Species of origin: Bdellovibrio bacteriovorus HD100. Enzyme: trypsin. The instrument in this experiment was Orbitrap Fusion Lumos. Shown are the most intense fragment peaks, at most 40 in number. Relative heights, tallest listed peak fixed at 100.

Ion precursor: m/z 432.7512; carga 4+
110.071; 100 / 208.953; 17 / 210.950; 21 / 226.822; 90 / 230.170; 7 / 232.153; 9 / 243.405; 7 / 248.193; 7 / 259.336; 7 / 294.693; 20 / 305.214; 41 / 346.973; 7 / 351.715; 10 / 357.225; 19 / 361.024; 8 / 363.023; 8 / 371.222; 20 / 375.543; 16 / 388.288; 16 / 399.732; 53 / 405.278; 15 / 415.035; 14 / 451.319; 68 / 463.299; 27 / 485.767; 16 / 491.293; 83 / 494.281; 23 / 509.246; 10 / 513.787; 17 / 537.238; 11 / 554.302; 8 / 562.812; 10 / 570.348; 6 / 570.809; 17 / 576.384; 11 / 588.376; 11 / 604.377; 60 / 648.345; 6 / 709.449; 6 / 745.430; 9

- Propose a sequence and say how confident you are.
  (tmtpro)-WIHGVENHK(tmtpro) 99%

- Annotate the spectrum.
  [(451.319, "y1"), (588.376, "y2"), (294.693, "y2++"), (351.715, "y3++"), (494.281, "y6++"), (562.812, "y7++"), (375.543, "y7+++"), (491.293, "b1"), (604.377, "b2"), (371.222, "b3++"), (399.732, "b4++"), (513.787, "b6++"), (570.809, "b7++"), (485.767, "y6-NH3++"), (554.302, "y7-NH3++"), (463.299, "a1"), (576.384, "a2"), (110.071, "H immonium"), (305.214, "whole tag")]

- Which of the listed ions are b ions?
  b1, b2, b3, b4, b6 and b7.

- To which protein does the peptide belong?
  Exonuclease (B9G79_03145, A0A1Z3N582), residues 131 to 139; it is shared, with other genes numbering 3.

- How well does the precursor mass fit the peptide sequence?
  From the calculated m/z, 432.7514, an error of -0.4 ppm follows.